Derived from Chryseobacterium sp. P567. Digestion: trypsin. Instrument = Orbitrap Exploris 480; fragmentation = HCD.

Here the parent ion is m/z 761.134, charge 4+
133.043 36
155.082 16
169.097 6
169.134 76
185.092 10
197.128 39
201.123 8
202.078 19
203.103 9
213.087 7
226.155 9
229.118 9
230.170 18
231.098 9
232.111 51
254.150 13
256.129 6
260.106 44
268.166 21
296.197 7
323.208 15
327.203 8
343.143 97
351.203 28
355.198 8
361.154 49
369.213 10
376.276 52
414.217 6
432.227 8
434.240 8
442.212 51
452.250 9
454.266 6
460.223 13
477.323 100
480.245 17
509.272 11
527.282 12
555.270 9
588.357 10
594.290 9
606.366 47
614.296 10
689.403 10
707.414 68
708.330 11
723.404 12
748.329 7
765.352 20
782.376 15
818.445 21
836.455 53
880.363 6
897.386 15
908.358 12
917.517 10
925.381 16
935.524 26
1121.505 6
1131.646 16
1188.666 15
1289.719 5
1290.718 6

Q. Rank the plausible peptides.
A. C[Carbamidomethyl]VTVPGPVENNGC[Carbamidomethyl]PVATTGPVVETETK[TMT6plex] 0.99

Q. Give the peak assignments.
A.
376.276: y1
477.323: y2
606.366: y3
707.414: y4
836.455: y5
935.524: y6
1131.646: y8
1188.666: y9
1289.719: y10
260.106: b2
361.154: b3
460.223: b4
614.296: b6
588.357: y3-H2O
689.403: y4-H2O
818.445: y5-H2O
917.517: y6-H2O
343.143: b3-H2O
442.212: b4-H2O
133.043: a1
232.111: a2
432.227: a4
155.082: int(PG)
169.134: int(VP-CO)
185.092: int(TT-H2O)
197.128: int(VP)
201.123: int(VT)
203.103: int(TT)
213.087: int(ET-H2O)
229.118: int(VE)
231.098: int(ET)
254.150: int(VPG)
256.129: int(TGP)
268.166: int(PVA)
296.197: int(PVV)
351.203: int(VPGP)
355.198: int(TVPG)
369.213: int(PVAT)
480.245: int(PGPVE)
527.282: int(PVATTG)
594.290: int(PGPVEN)
230.170: cleaved tag
1290.718: y10 M+1